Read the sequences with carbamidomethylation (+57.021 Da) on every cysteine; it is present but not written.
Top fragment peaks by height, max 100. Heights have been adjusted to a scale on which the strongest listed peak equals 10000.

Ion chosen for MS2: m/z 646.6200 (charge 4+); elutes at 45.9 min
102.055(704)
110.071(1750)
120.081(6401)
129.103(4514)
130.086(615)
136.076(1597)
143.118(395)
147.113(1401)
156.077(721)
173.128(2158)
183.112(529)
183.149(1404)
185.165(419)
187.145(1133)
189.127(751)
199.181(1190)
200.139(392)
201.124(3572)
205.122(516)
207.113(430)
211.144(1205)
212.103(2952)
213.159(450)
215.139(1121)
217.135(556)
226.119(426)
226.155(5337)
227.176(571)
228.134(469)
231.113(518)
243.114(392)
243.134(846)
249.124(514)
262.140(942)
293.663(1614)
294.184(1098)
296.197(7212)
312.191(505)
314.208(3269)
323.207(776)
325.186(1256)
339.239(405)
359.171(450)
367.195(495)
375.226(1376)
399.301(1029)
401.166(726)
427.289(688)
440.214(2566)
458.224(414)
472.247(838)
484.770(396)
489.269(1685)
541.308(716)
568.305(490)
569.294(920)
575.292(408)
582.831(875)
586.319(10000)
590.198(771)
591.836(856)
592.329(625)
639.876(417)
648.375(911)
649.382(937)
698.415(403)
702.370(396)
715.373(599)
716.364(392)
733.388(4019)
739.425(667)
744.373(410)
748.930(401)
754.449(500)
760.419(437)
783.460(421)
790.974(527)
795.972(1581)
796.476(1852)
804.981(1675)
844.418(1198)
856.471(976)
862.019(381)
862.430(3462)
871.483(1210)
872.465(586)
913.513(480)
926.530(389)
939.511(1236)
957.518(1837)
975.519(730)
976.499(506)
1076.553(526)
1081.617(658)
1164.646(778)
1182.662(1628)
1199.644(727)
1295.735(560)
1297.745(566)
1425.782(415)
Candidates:
* ISLLPKPPKHDAPLTIEFPNLDK - firm
Mods: none; Monoisotopic mass: 2582.4472 Da; Matched intensity: 76%; Precursor neutral mass: 2582.451 Da; Order not shown by the fragments: I1-S2, P5-A12, P13-L14
Peaks accounted for: 102.055 [E immonium], 110.071 [H immonium], 120.081 [F immonium], 129.103 [y1-H2O], 130.086 [y1-NH3], 147.113 [y1], 173.128 [a2], 183.112 [b2-H2O], 183.149 [internal LP-CO], 187.145 [internal LT-CO], 199.181 [internal LL-CO], 200.139 [internal NL-CO], 201.124 [b2], 211.144 [internal LP], 212.103 [internal PN], 215.139 [internal LT], 226.155 [internal PK], 227.176 [internal LL], 228.134 [internal NL], 243.134 [internal IE], 262.140 [y2], 293.663 [y5^2], 294.184 [internal PLT-H2O], 296.197 [b3-H2O], 312.191 [internal PLT], 314.208 [b3], 323.207 [internal PKP], 325.186 [internal PNL], 339.239 [internal LPK], 359.171 [internal FPN], 367.195 [y6^2], 375.226 [y3], 427.289 [b4], 440.214 [internal PNLD], 472.247 [y4-NH3], 489.269 [y4], 568.305 [y5-H2O], 569.294 [y5-NH3], 575.292 [internal PPKHD], 586.319 [y5], 649.382 [b12^2], 715.373 [y6-H2O], 716.364 [y6-NH3], 733.388 [y6], 754.449 [b14^2], 795.972 [b15-H2O^2], 796.476 [b15-NH3^2], 804.981 [b15^2], 844.418 [y7-H2O], 862.430 [y7], 957.518 [y8-H2O], 975.519 [y8], 1076.553 [y9], 1297.745 [b12]

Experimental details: Sample conditions: run type: standard. Ions fragmented via HCD. Origin: chemical peptide synthesis.